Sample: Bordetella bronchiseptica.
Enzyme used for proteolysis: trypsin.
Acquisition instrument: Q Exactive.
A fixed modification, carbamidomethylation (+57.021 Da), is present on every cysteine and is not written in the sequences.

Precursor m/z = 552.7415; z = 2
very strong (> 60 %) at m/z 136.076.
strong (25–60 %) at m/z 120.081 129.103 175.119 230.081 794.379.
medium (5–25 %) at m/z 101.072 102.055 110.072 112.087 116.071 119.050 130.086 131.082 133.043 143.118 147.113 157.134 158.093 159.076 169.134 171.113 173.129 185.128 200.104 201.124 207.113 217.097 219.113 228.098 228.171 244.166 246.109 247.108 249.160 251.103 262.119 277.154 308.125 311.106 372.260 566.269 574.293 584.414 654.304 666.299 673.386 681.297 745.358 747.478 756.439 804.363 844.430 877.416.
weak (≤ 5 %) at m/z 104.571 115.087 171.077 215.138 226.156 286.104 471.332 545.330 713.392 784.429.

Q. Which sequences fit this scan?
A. YM[Oxidation]LDNNYR - almost certain, 99%

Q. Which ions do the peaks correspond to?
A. y1 (175.119), y4 (566.269), y5 (681.297), y6 (794.379), b2 (311.106), y1-NH3 (158.093), y7-CH4SO (877.416), b2-CH4SO (247.108), imm R-NH3 (112.087), imm Y (136.076)
Further peaks fit a co-eluting peptide: TGSIYIVKPK (2+), giving y1 (147.113), b2 (159.076), y2 (244.166), b3 (246.109), y3 (372.260), y4 (471.332), y5 (584.414), y6 (747.478)